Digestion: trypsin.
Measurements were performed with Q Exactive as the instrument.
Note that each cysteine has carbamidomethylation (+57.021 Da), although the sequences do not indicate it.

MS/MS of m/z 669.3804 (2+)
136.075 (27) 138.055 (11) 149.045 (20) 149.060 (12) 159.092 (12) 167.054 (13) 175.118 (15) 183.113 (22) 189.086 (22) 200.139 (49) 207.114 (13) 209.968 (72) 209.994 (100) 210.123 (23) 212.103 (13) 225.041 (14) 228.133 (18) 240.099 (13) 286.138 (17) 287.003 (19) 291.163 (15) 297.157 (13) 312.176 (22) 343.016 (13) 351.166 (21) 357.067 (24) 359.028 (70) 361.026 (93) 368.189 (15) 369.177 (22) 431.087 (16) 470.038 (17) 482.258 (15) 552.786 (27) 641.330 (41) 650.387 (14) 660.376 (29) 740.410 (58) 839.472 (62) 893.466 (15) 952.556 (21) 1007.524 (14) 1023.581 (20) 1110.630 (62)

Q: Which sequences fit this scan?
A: QVSALVVSLEHR (confident, 99%)

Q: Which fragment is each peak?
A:
m/z 175.118: y1
m/z 312.176: y2
m/z 641.330: y5
m/z 740.410: y6
m/z 839.472: y7
m/z 952.556: y8
m/z 1023.581: y9
m/z 1110.630: y10
m/z 228.133: b2
m/z 210.123: b2-H2O
m/z 297.157: b3-H2O
m/z 368.189: b4-H2O
m/z 369.177: b4-NH3
m/z 482.258: b5-NH3
m/z 200.139: a2
m/z 660.376: precursor-H2O^2